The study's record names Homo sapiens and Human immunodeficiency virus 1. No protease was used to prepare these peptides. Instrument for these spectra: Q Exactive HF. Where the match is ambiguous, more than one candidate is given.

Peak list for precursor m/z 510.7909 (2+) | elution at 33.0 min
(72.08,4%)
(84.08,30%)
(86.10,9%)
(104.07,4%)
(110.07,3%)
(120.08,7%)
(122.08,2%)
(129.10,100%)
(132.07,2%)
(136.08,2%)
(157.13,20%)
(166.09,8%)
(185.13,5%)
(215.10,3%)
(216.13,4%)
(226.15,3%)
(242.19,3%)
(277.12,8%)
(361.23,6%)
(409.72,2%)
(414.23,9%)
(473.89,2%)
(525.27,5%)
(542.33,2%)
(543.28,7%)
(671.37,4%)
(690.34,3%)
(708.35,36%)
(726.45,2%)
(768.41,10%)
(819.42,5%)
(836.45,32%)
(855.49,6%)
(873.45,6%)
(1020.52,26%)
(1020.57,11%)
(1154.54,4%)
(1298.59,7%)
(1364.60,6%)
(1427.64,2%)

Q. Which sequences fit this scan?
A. AIKPTSKEF, 99%

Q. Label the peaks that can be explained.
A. y1 at 166.09 | y6 at 708.35 | y7 at 836.45 | b2 at 185.13 | b7 at 726.45 | b8 at 855.49 | y2-H2O at 277.12 | y6-H2O at 690.34 | y7-NH3 at 819.42 | y7-H2O++ at 409.72 | a2 at 157.13 | precursor at 1020.57 | internal-KPTS at 414.23 | internal-PTSKE at 543.28 | imm K-NH3 at 84.08 | imm L/I at 86.10 | imm F at 120.08

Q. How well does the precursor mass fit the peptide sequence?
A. The calculated m/z equals 510.7898; accordingly, the error equals +2.1 ppm.

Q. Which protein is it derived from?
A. Death-inducer obliterator 1 (DIDO1, Q9BTC0, Homo sapiens), residues 15 to 23.

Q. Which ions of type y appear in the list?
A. y1, y6 and y7.

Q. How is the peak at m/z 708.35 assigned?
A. The peak at m/z 708.35 is y6: the last 6 residues (PTSKEF), charge 1+.